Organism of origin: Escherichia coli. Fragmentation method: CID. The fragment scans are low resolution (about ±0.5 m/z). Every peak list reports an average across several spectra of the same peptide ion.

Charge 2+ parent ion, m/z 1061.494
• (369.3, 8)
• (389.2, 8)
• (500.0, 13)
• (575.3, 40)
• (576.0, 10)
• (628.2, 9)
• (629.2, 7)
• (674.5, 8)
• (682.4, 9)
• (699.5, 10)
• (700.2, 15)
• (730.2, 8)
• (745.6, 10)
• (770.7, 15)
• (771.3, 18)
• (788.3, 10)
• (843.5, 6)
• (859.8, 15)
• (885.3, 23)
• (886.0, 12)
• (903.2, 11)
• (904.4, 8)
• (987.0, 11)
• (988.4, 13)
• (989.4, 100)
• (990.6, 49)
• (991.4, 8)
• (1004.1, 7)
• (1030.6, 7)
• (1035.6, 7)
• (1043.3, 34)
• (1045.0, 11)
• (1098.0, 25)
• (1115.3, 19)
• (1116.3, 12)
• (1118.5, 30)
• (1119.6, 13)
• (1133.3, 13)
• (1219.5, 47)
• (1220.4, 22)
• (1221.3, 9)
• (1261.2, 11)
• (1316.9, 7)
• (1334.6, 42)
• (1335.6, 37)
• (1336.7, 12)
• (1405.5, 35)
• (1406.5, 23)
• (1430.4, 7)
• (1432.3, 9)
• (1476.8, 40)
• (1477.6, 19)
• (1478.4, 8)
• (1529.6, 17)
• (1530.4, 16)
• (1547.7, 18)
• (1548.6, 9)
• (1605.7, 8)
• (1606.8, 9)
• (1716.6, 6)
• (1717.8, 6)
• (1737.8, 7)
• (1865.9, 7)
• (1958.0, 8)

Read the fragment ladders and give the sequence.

Neutral precursor mass: 2120.973 Da, from m/z 1061.494 at charge 2+.

y ladder from the C-terminus, baseline water + proton = 19.018:
y 389.2: +370.2 = a gap of unknown composition
y 575.3: +186.1 = W
y 674.5: +99.2 = V
y 745.6: +71.1 = A
y 989.4: +243.8 = a gap that may be D + E, or F + P, or L/I + M, or M(+15.99) + P (this step gives no order)
y 1118.5: +129.1 = E
y 1219.5: +101.0 = T
y 1334.6: +115.1 = D
y 1405.5: +70.9 = A
y 1476.8: +71.3 = A
y 1605.7: +128.9 = E
y 1865.9: +260.2 = a gap that may be E + M, or F + L/I, or L/I + M(+15.99), or P + Y (this step gives no order)
Mass difference, last y ion to MH+: 256.1 = a mass that would fit K/Q + K/Q

b series, N-terminal residue first, counted from a proton (1.007):
b 788.3: +787.3 = a gap of unknown composition
b 903.2: +114.9 = D
b 1004.1: +100.9 = T
b 1133.3: +129.2 = E
b 1547.7: +414.4 = a gap of unknown composition

The steps fix [gap 256.1][gap 260.2]EAADTE[gap 243.8]AVW[gap 370.2], where a mass stands for residues that they leave open.

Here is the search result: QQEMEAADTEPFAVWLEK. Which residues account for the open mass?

256.1 Da is QQ, whose residues add up to 256.117.
260.2 Da is EM, whose residues add up to 260.083.
243.8 Da is PF, whose residues add up to 244.121.
370.2 Da is LEK, whose residues add up to 370.222.
The peptide's calculated mass is 2120.972 Da.

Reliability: 0.99
Peak labels: 389.2 y3, 500.0 b4-NH3, 575.3 y4, 628.2 b5-H2O, 674.5 y5, 700.2 b6-NH3, 745.6 y6, 771.3 b7-NH3, 788.3 b7, 859.8 y15-H2O²⁺, 885.3 b8-H2O, 903.2 b8, 989.4 y8, 990.6 y8 M+1, 1004.1 b9, 1115.3 b10-H2O, 1118.5 y9, 1119.6 y9 M+1, 1133.3 b10, 1219.5 y10, 1220.4 y10 M+1, 1334.6 y11, 1335.6 y11 M+1, 1405.5 y12, 1406.5 y12 M+1, 1430.4 b13-H2O, 1476.8 y13, 1529.6 b14-H2O, 1530.4 b14-H2O M+1, 1547.7 b14, 1548.6 b14 M+1, 1605.7 y14, 1606.8 y14 M+1, 1716.6 b15-NH3, 1865.9 y16